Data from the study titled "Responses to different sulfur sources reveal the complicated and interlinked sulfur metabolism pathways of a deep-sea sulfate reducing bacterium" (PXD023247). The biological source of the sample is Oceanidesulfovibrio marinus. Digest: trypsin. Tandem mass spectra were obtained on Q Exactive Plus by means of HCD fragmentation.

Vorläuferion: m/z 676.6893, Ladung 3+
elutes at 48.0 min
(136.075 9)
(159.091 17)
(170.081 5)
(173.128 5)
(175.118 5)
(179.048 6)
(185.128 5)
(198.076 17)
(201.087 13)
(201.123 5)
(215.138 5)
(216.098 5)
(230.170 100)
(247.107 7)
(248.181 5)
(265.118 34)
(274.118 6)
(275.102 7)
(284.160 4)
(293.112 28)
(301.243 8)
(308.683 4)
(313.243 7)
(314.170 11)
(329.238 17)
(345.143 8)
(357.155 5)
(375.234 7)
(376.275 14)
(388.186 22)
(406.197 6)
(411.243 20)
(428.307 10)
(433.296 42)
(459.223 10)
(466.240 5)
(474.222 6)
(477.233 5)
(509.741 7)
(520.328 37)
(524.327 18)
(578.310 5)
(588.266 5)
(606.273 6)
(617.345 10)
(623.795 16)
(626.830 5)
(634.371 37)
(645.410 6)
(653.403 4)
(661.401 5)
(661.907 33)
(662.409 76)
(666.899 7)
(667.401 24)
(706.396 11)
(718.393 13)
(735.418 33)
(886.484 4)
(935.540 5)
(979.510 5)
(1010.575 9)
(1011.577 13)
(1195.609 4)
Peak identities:
| m/z | ion |
|---|---|
| 376.28 | y1 +K[TMT6plex] |
| 433.30 | y2 +G |
| 520.33 | y3 +S |
| 634.37 | y4 +N |
| 735.42 | y5 +T |
| 935.54 | y7 +SL |
| 293.11 | b2 +EY |
| 406.20 | b3 +L |
| 477.23 | b4 +A |
| 606.27 | b5 +E |
| 617.35 | y4-NH3 |
| 308.68 | y4-H2O++ |
| 718.39 | y5-NH3 |
| 275.10 | b2-H2O |
| 388.19 | b3-H2O |
| 459.22 | b4-H2O |
| 588.27 | b5-H2O |
| 265.12 | a2 |
| 314.17 | internal-LAE |
| 136.08 | imm. Y |
| 159.09 | imm. W |
| 230.17 | intact tag |
Rank 1: EYLAEISWTSLTNSGK[TMT6plex]
Confidence: 99%
Other contenders: none close
Modifications: a TMT 6/10/11-plex tag on K16; Chemical formula: C88[13C]4H143N20[15N]O30; Error: +2.3 ppm; Intensity explained: 51%; Cleavages seen: 10 of 15; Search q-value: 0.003; Organism: Oceanidesulfovibrio marinus; Precursor neutral mass: 2027.046 Da; Stretches of unproven order: E1-Y2, I6-T9, S10-L11